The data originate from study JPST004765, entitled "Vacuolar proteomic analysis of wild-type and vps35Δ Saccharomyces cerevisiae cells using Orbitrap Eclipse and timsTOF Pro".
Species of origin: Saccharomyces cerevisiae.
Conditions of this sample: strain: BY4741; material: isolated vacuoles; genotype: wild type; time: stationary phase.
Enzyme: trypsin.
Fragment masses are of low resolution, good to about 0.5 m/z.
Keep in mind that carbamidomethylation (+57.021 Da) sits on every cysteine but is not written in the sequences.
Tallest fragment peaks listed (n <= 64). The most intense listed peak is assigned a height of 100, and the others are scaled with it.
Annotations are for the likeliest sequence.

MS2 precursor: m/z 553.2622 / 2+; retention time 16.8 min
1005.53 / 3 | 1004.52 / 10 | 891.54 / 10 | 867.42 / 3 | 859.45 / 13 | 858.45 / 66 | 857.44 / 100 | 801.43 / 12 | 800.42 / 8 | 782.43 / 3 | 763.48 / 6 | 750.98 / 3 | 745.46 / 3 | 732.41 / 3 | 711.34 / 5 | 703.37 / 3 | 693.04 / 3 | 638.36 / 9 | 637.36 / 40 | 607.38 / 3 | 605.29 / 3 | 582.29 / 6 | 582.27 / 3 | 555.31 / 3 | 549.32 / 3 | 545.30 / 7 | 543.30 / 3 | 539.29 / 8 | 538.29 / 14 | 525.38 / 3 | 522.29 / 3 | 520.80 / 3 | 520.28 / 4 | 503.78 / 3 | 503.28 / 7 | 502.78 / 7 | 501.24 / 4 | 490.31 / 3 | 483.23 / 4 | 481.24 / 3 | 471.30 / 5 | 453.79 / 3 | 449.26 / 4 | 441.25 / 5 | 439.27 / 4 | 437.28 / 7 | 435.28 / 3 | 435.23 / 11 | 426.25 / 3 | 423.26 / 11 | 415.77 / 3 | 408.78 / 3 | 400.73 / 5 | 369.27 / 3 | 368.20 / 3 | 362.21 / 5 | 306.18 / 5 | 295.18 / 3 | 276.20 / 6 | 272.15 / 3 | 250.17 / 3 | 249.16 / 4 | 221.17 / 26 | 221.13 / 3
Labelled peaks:
221.17  a2
249.16  b2
276.20  y2
306.18  b3
423.26  y3
441.25  a4
520.28  y4-H2O
538.29  y4
637.36  y5
638.36  y5 M+1
782.43  y6-H2O
800.42  y6
857.44  y7
858.45  y7 M+1
1004.52  y8
1005.53  y8 M+1
Potential peptides:
1) TFGYVDFEK: 0.99
Chemical formula: C53H72N10O16
Precursor mass error: -2.6 ppm
Explained intensity: 59%
Cleavages seen: 7 of 8
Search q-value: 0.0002
Peptide ends: one end was not made by the enzyme